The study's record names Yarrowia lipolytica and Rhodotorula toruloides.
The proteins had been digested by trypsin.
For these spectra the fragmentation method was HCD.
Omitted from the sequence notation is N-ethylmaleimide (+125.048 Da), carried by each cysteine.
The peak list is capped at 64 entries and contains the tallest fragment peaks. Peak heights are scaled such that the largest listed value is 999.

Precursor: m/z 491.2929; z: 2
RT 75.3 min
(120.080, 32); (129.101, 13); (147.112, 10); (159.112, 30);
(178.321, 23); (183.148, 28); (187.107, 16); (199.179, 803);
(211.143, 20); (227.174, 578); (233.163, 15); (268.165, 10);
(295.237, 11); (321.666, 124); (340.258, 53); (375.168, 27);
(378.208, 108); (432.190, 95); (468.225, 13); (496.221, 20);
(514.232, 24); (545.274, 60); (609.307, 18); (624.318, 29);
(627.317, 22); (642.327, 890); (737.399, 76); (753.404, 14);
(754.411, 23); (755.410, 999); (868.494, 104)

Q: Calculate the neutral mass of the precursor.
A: 980.571 Da, the result of (m/z minus 1.00728) times 2.

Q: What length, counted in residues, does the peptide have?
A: It contains 8 residues.

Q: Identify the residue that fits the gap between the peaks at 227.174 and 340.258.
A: Subtraction gives 113.084, which matches the residue mass of leucine or isoleucine (L/I) (113.084).

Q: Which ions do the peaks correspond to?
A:
147.112	y1 +K
375.168	y2 +C
432.190	y3 +G
545.274	y4 +L
642.327	y5 +P
321.666	y5++
755.410	y6 +L
378.208	y6++
868.494	y7 +I
227.174	b2 +LI
340.258	b3 +L
129.101	y1-H2O
199.179	a2
183.148	internal LP-CO
211.143	internal LP
268.165	internal PLG
496.221	internal PLGC

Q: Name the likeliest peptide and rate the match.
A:
#1 LILPLGCK (0.99)

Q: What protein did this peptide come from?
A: Lon protease homolog, mitochondrial (PIM1, A0A511K8W9, Rhodotorula toruloides), residues 1164 to 1171 (shared; other genes: 1).

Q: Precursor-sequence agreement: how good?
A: Theoretical m/z 491.2937; mass error -1.7 ppm.

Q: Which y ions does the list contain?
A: y1, y2, y3, y4, y5, y6 and y7.

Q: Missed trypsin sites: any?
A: No, none.